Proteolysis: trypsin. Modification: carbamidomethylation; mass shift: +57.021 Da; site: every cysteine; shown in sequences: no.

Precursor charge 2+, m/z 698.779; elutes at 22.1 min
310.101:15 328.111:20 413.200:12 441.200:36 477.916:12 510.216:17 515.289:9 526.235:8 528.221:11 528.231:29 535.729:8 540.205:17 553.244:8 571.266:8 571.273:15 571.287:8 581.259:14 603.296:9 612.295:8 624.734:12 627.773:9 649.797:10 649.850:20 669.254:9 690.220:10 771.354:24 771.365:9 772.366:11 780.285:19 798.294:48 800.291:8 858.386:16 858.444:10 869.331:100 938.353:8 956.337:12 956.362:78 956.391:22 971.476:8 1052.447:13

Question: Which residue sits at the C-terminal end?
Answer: K (lysine).

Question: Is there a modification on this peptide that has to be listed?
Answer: Yes, this peptide carries cyclisation to pyroglutamate on the N-terminus and phosphorylation on S9.

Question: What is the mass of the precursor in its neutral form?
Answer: Neutral mass = 2 × (m/z − 1.00728) = 1395.543 Da.

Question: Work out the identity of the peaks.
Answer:
| m/z | ion |
|---|---|
| 540.205 | y4 |
| 669.254 | y5 +E |
| 798.294 | y6 +E |
| 869.331 | y7 +A |
| 956.362 | y8 +S |
| 328.111 | b3 +[Gln->pyro-Glu]-QSE |
| 441.200 | b4 +L |
| 528.231 | b5 +S |
| 571.273 | y5-H3PO4 |
| 780.285 | y6-H2O |
| 771.354 | y7-H3PO4 |
| 858.386 | y8-H3PO4 |
| 938.353 | y8-H2O |
| 971.476 | y9-H3PO4 |
| 310.101 | b3-H2O |
| 510.216 | b5-H2O |
| 581.259 | b6-H2O |
| 413.200 | a4 |
| 649.797 | parent-H3PO4++ |

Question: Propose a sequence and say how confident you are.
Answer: [Gln->pyro-Glu]-QSELSAEES[Phospho]PEK - almost certain, 99%

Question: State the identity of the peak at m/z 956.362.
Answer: m/z 956.362 is y8: the last 8 residues (SAEESPEK), charge 1+.

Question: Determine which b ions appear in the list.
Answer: b3, b4 and b5.